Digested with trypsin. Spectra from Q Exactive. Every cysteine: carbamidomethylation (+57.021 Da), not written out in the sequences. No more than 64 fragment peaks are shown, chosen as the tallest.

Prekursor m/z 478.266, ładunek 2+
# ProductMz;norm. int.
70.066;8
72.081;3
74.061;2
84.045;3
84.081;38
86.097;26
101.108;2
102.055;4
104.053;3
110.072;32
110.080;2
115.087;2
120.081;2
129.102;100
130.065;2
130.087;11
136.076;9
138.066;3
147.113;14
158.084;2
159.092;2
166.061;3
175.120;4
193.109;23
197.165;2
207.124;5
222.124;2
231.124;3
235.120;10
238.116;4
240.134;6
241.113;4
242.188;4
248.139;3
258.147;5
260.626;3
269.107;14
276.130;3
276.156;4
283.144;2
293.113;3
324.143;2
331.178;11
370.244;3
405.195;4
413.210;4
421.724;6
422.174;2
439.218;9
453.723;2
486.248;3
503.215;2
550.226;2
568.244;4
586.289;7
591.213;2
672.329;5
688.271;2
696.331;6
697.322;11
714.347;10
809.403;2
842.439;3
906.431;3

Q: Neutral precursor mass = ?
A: Result 954.517 Da; calc: (m/z − 1.00728) × 2.

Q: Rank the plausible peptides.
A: LKQFYEK, probability 99%

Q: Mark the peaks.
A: E-H2O immonium 84.045, K-NH3 immonium 84.081, L/I immonium 86.097, K immonium 101.108, E immonium 102.055, F immonium 120.081, y1-H2O 129.102, y1-NH3 130.087, Y immonium 136.076, y1 147.113, b2 242.188, y2-H2O 258.147, y2 276.156, b3 370.244, y6-NH3(2+) 413.210, y6(2+) 421.724, y3 439.218, internal-QFYE 568.244, y4 586.289, y5-H2O 696.331, y5-NH3 697.322, y5 714.347, y6 842.439

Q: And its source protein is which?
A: Glucose-6-phosphate isomerase (M513_06373, A0A085M671), residues 164 to 170.